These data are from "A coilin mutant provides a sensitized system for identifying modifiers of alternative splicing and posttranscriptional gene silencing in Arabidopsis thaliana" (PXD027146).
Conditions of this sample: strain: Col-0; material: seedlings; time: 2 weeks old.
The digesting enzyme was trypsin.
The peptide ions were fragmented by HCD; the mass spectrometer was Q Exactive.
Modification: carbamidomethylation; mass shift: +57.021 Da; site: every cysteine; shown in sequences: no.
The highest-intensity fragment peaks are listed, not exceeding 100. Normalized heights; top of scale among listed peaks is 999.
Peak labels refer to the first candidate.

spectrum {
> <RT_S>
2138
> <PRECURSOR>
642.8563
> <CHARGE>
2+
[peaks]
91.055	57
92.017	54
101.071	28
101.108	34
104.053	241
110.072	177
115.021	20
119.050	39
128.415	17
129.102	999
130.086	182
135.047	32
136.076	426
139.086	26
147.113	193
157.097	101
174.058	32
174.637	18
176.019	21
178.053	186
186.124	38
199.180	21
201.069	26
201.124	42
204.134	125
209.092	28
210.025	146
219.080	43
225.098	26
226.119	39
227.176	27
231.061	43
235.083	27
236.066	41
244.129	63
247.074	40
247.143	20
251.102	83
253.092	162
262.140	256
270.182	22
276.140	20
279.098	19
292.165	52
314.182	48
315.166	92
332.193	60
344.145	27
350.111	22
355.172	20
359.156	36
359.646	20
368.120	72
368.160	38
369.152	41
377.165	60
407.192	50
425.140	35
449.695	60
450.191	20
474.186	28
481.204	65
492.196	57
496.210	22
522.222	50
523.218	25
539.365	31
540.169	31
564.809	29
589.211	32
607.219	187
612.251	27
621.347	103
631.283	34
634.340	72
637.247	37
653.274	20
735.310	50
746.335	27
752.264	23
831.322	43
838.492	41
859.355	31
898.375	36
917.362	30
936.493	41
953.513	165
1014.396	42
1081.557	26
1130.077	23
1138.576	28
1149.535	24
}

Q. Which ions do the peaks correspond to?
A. y1 at 147.11; y2 at 204.13; y3 at 332.19; y7 at 746.34; y10^2 at 564.81; b1 at 157.10; b2 at 270.18; b4 at 539.37; b7 at 838.49; b8 at 953.51; y1-NH3 at 130.09; y2-H2O at 186.12; y3-H2O at 314.18; y3-NH3 at 315.17; b8-NH3 at 936.49; a1 at 129.10; precursor-NH3^2 at 634.34; Imm-Q at 101.07; Imm-K at 101.11

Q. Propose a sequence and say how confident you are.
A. [Carbamyl]-LLLRGQNDQGK
Confidence in the match: probable

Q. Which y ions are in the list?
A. y1, y2, y3, y7 and y10.

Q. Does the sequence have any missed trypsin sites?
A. 1 (after R4).